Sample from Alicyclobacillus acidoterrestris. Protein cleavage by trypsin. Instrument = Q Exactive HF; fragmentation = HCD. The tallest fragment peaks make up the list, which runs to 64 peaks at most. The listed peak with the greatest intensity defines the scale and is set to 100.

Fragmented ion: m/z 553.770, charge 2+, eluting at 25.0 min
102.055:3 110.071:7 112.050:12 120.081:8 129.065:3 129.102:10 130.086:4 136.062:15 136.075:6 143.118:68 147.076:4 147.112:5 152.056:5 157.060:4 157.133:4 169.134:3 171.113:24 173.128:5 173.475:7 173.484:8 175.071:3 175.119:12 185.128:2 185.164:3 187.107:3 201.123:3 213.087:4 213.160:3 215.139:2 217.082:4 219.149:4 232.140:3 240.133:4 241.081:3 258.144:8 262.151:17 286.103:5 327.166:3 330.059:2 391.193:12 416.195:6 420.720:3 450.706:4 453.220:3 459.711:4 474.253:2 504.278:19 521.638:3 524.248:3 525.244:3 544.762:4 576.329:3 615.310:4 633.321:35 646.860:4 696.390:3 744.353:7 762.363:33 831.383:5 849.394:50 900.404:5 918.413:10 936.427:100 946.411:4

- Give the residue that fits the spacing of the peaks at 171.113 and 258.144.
  The step is 87.031; serine (S) has residue mass 87.032 and matches it.

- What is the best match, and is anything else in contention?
  GLSSEELESR, very strong

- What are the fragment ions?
  y1 +R: 175.119
y2 +S: 262.151
y3 +E: 391.193
y4 +L: 504.278
y5 +E: 633.321
y6 +E: 762.363
y7 +S: 849.394
y8 +S: 936.427
b2 +GL: 171.113
b3 +S: 258.144
y5-H2O: 615.310
y6-H2O: 744.353
y7-H2O: 831.383
y7-H2O++: 416.195
y8-H2O: 918.413
y8-H2O++: 459.711
b3-H2O: 240.133
b4-H2O: 327.166
a2: 143.118
prec-H2O++: 544.762
internal SS-CO: 147.076
internal SS-H2O: 157.060
internal LS-CO: 173.128
internal SS: 175.071
internal LS: 201.123
internal SE: 217.082
imm(E): 102.055

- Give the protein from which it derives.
  Large ribosomal subunit protein uL29 (rpmC, T0D2W3), residues 8 to 17.

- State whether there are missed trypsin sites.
  Missed sites: 0.

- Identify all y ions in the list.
  y1, y2, y3, y4, y5, y6, y7 and y8.